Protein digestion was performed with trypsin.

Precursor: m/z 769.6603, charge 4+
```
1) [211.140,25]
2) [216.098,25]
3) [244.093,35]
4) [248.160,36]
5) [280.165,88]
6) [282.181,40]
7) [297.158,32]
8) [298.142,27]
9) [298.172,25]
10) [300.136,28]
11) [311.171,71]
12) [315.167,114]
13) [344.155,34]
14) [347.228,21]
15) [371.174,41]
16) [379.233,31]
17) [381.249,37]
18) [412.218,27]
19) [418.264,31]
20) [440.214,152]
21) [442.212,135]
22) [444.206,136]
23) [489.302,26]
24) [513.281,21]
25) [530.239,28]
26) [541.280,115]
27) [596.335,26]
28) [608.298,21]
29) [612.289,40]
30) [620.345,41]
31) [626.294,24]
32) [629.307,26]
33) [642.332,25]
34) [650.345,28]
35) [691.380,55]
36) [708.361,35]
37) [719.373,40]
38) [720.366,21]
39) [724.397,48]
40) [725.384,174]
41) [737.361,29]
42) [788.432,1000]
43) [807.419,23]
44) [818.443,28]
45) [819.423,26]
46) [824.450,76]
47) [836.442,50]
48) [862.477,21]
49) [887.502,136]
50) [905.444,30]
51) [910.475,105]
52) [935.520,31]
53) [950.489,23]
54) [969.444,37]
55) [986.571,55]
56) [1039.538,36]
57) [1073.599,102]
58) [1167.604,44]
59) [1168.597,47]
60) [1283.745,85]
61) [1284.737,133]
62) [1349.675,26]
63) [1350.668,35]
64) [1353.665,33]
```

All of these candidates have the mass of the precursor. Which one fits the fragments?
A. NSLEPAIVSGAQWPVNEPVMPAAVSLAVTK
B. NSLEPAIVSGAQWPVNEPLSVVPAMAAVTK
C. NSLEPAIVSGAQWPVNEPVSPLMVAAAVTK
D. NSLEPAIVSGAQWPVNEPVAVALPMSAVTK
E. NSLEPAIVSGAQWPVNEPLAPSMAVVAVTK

NSLEPAIVSGAQWPVNEPLSVVPAMAAVTK, listed as B. Number of matched b and y ions: 12 for A, 19 for B, 13 for C, 12 for D and 13 for E.

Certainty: near certain, 99%
Fragment ions:
216.10 internal SGA
244.09 internal NE
248.16 y2
282.18 internal PAI
297.16 b3-H2O
298.14 b3-NH3
300.14 internal PAM
311.17 internal PVN
315.17 b3
344.16 internal SGAQ
347.23 y3
371.17 internal PAMA
381.25 internal PAIV
418.26 y4
440.21 internal PVNE
442.21 internal PAMAA
444.21 b4
489.30 y5
541.28 internal PAMAAV
612.29 b6
620.35 y6
691.38 y7
708.36 b7-NH3
725.38 b7
788.43 y8
807.42 b8-NH3
824.45 b8
887.50 y9
950.49 b10-H2O
986.57 y10
1039.54 b11
1073.60 y11
1167.60 b12
1168.60 b12 isotope
1283.75 y13
1284.74 y13 isotope
1353.67 b13